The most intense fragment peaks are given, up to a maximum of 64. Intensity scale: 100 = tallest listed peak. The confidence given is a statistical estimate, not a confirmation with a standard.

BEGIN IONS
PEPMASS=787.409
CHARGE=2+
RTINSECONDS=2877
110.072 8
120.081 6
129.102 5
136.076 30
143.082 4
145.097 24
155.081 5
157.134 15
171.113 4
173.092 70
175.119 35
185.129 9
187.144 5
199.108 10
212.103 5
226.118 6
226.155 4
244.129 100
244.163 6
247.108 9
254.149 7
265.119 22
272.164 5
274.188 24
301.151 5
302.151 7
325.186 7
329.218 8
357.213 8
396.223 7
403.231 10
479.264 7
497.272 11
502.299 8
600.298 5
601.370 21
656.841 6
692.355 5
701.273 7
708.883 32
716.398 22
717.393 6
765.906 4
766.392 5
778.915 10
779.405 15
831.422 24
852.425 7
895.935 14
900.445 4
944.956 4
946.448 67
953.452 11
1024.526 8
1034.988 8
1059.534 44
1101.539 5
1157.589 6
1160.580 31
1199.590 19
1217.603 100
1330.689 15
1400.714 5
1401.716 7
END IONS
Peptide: TAALGTIDDDVVEVR
Confidence in the match: 0.99
PTMs: none; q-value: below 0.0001; Organism: Frankia alni; Measured neutral mass: 1572.803 Da
Ions assigned:
mz,ion
1217.603,y11
244.129,b3
173.092,b2
946.448,y8
1059.534,y9
175.119,y1
1160.580,y10
831.422,y7
145.097,a2
274.188,y2
716.398,y6
601.370,y5
1199.590,y11-H2O
157.134,AL-CO internal
1330.689,y12
497.272,b6-H2O
403.231,y3
185.129,AL internal
329.218,a4
502.299,y4
357.213,b4
396.223,b5-H2O
1401.716,y13
656.841,y12-H2O²⁺
226.118,b3-H2O
600.298,y11-H2O²⁺
155.081,b2-H2O
692.355,y13-H2O²⁺
171.113,LG internal
143.082,AA internal

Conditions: The sample was taken from Frankia alni ACN14a. Recorded for this sample: strain: ACN14a. Proteins were cut into peptides with trypsin. MS used: Q Exactive.